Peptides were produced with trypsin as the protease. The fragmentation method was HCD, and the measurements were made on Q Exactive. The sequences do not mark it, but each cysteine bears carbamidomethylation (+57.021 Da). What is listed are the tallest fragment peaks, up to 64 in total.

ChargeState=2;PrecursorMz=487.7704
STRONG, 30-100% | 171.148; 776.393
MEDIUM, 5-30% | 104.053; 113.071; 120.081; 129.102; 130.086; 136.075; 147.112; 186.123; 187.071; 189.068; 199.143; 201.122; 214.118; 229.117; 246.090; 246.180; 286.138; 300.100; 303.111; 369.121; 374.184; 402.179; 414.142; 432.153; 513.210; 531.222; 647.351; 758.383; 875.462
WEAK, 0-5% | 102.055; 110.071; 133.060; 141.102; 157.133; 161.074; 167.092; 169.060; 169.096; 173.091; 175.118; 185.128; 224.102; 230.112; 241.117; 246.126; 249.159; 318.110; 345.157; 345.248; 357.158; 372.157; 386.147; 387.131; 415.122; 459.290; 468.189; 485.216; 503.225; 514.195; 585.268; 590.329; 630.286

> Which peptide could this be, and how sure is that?
VVEGMNVVK, confident, 99%

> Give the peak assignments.
171.15 a2 | 776.39 y7 | 199.14 b2 | 647.35 y6 | 147.11 y1 | 104.05 M immonium | 300.10 internal EGM-H2O | 129.10 y1-H2O | 303.11 internal GMN | 186.12 internal NV-CO | 246.09 internal MN | 875.46 y8 | 130.09 y1-NH3 | 246.18 y2 | 758.38 y7-H2O | 201.12 internal VE-CO | 187.07 internal EG | 214.12 internal NV | 402.18 internal GMNV | 432.15 internal EGMN | 189.07 internal GM | 286.14 internal VEG | 229.12 internal VE | 102.06 E immonium | 459.29 y4 | 161.07 internal GM-CO | 169.06 internal EG-H2O | 345.25 y3 | 630.29 b6 | 590.33 y5 | 318.11 internal EGM | 345.16 internal MNV

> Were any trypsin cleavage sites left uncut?
None.

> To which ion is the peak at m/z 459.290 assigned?
What appears at m/z 459.290 is y4, namely the last 4 residues (NVVK), charge 1+.

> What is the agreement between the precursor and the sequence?
Calculated m/z 487.7706 implies an error of -0.4 ppm.

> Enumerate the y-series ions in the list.
y1, y2, y3, y4, y5, y6, y7 and y8.